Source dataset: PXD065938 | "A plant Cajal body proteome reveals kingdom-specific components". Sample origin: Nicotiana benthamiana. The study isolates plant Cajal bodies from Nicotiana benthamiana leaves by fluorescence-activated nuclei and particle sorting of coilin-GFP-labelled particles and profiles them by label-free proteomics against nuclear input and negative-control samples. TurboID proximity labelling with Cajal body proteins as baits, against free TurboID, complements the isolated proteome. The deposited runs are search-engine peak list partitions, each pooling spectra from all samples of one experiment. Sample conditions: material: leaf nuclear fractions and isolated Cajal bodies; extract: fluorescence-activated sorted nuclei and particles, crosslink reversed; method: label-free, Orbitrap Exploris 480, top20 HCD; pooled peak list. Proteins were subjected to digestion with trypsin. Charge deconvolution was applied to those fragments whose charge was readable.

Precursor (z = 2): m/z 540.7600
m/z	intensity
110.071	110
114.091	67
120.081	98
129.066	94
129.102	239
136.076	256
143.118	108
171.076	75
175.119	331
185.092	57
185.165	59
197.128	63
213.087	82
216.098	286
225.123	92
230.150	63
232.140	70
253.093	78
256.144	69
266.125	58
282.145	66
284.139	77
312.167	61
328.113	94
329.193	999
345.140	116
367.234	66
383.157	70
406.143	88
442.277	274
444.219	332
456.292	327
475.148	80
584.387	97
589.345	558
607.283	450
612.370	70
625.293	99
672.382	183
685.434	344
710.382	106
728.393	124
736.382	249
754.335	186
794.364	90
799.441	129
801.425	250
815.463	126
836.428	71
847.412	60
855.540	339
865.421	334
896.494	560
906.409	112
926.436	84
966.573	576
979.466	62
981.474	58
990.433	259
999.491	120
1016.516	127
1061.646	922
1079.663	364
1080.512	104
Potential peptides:
* TNEM[Oxidation]FLPGR (secure, 99%)
Formula: C46H73N13O15S | Theoretical neutral mass: 1079.5070 Da | Precursor mass error: -1.4 ppm | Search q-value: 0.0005 | Precursor neutral mass: 1079.505 Da | Residues whose order the peaks leave open: none
Assigned peaks:
Imm-F 120.081
y(1) 175.119
b(2) 216.098
y(2) 232.140
y(3)-17 312.167
b(3)-17 328.113
y(3) 329.193
b(3) 345.140
y(4) 442.277
b(4)-17 475.148
y(5) 589.345
y(6)-64 672.382
y(6) 736.382
y(7)-64 801.425
y(7)-18 847.412
y(7) 865.421
b(8) 906.409
y(8) 979.466
prec 1080.512